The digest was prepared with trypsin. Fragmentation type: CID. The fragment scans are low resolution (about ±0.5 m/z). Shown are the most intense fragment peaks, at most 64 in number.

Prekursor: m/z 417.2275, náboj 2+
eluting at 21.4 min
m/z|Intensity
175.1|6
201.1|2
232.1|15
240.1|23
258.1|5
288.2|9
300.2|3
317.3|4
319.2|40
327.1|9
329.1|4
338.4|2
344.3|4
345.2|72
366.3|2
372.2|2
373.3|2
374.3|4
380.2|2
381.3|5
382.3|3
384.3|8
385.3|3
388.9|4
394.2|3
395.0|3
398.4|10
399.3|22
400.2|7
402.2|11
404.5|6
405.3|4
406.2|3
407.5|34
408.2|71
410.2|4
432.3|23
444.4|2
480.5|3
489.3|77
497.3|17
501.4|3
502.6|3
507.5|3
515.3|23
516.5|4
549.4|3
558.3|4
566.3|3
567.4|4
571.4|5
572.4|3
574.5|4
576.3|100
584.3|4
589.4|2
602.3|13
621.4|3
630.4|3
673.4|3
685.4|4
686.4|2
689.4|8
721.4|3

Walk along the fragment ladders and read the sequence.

Converting the precursor at m/z 417.2275 (2+) to neutral mass gives 832.440 Da.

y series | from C-terminus | start H2O + H+ (19.018):
y1 175.1: +156.1 = R
y2 232.1: +57.0 = G
y3 319.2: +87.1 = S
y4 432.3: +113.1 = L/I
y5 489.3: +57.0 = G
y6 576.3: +87.0 = S
y7 689.4: +113.1 = L/I
Delta (MH+ - last y): 144.0 = tentatively G + S, order unknown

b ions: N-terminus first, starting mass one proton (1.007):
b ion 258.1: +257.1 = tentatively A + W, or E + K/Q, or R + T, order unknown
b ion 345.2: +87.1 = S
b ion 402.2: +57.0 = G
b ion 515.3: +113.1 = L/I
b ion 602.3: +87.0 = S
Last b ion to MH+ minus water: 213.1 = tentatively G + R, or N + V, order unknown

What the steps support is (144.0 Da)LSGLSGR; they leave the rest open. L is written for L/I.

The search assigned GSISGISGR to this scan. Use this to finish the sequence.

Gap 144.0 -> GS (144.053)
Whole peptide: calculated 832.440 Da, measured 832.440.

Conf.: 99%
Explained peaks: y1 at 175.1 | y2 at 232.1 | b3-H2O at 240.1 | b3 at 258.1 | y3 at 319.2 | b4-H2O at 327.1 | b4 at 345.2 | b5-H2O at 384.3 | b5-H2O+i at 385.3 | b5 at 402.2 | prec-H2O²⁺ at 408.2 | y4 at 432.3 | y5 at 489.3 | b6-H2O at 497.3 | b6 at 515.3 | y6-H2O at 558.3 | y6 at 576.3 | b7-H2O at 584.3 | b7 at 602.3 | y7 at 689.4